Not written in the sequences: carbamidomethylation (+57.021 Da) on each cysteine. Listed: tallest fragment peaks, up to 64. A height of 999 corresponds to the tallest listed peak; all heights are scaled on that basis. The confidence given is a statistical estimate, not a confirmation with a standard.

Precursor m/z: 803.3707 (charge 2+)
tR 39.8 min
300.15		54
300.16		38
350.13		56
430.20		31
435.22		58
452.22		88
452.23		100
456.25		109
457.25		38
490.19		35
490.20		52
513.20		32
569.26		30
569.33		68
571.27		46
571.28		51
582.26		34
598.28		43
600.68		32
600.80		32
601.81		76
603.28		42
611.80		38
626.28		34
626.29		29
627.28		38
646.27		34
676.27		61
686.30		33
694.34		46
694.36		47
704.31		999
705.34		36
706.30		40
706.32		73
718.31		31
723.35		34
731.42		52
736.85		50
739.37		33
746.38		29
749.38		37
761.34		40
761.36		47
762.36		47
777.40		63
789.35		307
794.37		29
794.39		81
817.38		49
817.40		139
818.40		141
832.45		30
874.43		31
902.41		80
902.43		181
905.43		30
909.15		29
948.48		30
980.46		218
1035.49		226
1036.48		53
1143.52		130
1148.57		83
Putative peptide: IGEYYYIPTKDED (99%)
Elemental formula: C74H104N14O26
Intensity explained: 52%
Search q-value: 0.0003
Protein: Vitamin B12 import ATP-binding protein BtuD (NEF87_002720, A0ABY6HSE9)
Protein positions: 591-603
Observed mass: 1604.727 Da
Identified fragments: b3 = 300.16; int(GEY) = 350.13; int(YYY) = 490.20; int(GEYY) = 513.20; int(YYYI) = 603.28; b5 = 626.28; y6-H2O = 686.30; y6 = 704.31; y11++ = 718.31; b12++ = 736.85; a6 = 761.36; b6 = 789.35; precursor-H2O++ = 794.37; y7 = 817.40; y7 isotope = 818.40; a7 = 874.43; b7 = 902.43; y8 = 980.46; y9 = 1143.52

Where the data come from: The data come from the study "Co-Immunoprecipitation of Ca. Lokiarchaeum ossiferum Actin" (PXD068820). Sample species: Candidatus Lokiarchaeum ossiferum. The study asks which proteins interact with the archaeal actin homologue (Lokiactin) in the Asgard archaeon Candidatus Lokiarchaeum ossiferum, as part of work on actin-dependent protrusion dynamics and crawling motility. Formaldehyde-crosslinked enrichment cultures were lysed, and Lokiactin complexes were immunoprecipitated with an anti-Lokiactin antibody, with IgG beads as the negative control, in replicate pull-downs. Conditions of this sample: material: formaldehyde-crosslinked cell lysate; treatment: anti-Lokiactin antibody pull-down; extract: immunoprecipitation, on-bead digest. Digestion: trypsin. Instrument for these spectra: timsTOF HT.